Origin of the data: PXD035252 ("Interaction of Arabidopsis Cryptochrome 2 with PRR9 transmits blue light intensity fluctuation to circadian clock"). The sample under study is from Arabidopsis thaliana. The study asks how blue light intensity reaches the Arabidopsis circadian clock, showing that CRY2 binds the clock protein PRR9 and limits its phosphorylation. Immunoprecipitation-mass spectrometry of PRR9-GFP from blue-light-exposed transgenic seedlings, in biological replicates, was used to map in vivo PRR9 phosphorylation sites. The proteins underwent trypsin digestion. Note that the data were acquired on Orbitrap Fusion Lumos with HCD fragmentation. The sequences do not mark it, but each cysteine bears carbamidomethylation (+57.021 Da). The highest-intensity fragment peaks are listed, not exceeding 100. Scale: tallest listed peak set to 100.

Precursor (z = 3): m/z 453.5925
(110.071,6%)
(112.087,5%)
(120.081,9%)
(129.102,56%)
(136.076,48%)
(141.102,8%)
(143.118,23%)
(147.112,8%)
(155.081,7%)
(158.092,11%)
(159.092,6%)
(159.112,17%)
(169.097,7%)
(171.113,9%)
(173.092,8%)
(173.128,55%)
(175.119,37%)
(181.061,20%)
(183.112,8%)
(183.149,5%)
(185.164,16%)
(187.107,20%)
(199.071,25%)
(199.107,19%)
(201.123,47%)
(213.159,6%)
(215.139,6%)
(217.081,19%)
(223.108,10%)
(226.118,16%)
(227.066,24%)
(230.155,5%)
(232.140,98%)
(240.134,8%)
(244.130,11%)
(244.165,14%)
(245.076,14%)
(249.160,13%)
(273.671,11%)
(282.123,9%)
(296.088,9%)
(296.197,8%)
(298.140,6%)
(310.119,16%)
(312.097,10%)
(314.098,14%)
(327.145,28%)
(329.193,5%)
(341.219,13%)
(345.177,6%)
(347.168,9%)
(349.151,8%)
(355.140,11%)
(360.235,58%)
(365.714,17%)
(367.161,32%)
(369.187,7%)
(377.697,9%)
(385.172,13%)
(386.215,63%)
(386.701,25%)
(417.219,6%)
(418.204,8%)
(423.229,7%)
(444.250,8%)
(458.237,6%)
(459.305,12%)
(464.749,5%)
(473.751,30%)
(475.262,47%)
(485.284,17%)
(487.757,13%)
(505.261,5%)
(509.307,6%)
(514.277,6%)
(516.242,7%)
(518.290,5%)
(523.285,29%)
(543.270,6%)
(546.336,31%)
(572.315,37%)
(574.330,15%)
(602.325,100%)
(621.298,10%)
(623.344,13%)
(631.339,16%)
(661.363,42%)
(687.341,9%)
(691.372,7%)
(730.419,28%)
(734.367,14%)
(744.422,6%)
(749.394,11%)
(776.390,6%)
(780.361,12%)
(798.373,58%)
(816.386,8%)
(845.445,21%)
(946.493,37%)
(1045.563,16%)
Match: ISIVTDKPQTTR (0.99)
Modifications: none
Monoisotopic mass: 1357.7565 Da
Bond coverage: 8 of 11
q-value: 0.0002
Order taken from the database: P8-T11
Peak identities:
Imm-R-NH3 112.087
y_1-NH3+ 158.092
a_2+ 173.128
y_1+ 175.119
b_2-H2O+ 183.112
b_2+ 201.123
b_3-H2O+ 296.197
internal TDK 345.177
y_6++ 365.714
y_7++ 423.229
y_8-H2O++ 464.749
y_8++ 473.751
y_9-H2O++ 514.277
y_9++ 523.285
y_5+ 602.325
y_11++ 623.344
y_6+ 730.419
y_7+ 845.445
y_8+ 946.493
y_9+ 1045.563